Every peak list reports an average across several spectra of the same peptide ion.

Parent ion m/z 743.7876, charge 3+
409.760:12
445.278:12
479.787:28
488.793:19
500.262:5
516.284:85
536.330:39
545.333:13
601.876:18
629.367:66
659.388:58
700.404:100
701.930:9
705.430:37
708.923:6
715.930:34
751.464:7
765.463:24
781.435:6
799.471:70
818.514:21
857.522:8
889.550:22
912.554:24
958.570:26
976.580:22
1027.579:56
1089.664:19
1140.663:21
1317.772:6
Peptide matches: {"LRPVAPALASLIDLVALPFPR": "secure"}
Explained intensity: 96%; Bond coverage: 11 of 20; Residues the ladder does not order: L1-A7, P18-R21
Fragment annotation: [(409.760, "b8++"), (445.278, "b9++"), (479.787, "b10-H2O++"), (488.793, "b10++"), (516.284, "y4"), (536.330, "b11-H2O++"), (545.333, "b11++"), (601.876, "b12++"), (629.367, "y5"), (659.388, "b13++"), (700.404, "y6"), (705.430, "b7"), (715.930, "b14++"), (765.463, "b15++"), (799.471, "y7"), (818.514, "b8"), (857.522, "b17++"), (889.550, "b9"), (912.554, "y8"), (958.570, "b10-H2O"), (976.580, "b10"), (1027.579, "y9"), (1089.664, "b11"), (1140.663, "y10"), (1317.772, "b13")]

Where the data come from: The sample was obtained from Zea mays. Frag. method: CID.